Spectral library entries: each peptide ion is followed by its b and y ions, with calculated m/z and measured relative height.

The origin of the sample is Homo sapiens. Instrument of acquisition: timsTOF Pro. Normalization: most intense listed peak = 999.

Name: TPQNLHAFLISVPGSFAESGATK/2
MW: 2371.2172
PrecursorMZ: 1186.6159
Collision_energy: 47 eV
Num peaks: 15
441.209 586 b4
463.251 793 y5
554.293 836 b5
592.294 282 y6
663.331 239 y7
691.352 630 b6
762.389 467 b7
909.458 510 b8
954.453 684 y10
1022.542 999 b9
1051.505 380 y11
1135.626 586 b10
1150.574 119 y12
1237.606 673 y13
1350.690 478 y14

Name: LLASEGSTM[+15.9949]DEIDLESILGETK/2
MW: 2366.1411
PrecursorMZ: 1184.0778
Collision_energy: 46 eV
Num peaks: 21
227.175 639 b2
248.160 662 y2
377.203 349 y3
434.225 743 y4
514.287 500 b5
547.309 976 y5
571.309 511 b6
658.341 128 b7
660.393 337 y6
747.425 755 y7
759.388 999 b8
876.467 523 y8
906.424 267 b9
989.551 256 y9
1021.451 116 b10
1104.578 290 y10
1150.493 534 b11
1217.662 558 y11
1263.577 407 b12
1378.604 314 b13
1461.732 418 y13

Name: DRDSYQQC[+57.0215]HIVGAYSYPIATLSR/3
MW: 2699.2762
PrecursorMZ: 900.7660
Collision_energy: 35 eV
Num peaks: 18
447.191 281 b7(2+)
474.194 656 b4
595.736 739 b9(2+)
652.278 614 b10(2+)
701.812 749 b11(2+)
757.457 593 y7
765.316 250 b6
765.841 479 b13(2+)
847.373 572 b14(2+)
890.889 572 b15(2+)
904.462 312 y16(2+)
920.520 999 y8
972.421 239 b16(2+)
1007.552 375 y9
1170.615 114 y10
1241.652 125 y11
1298.674 114 y12
1397.742 250 y13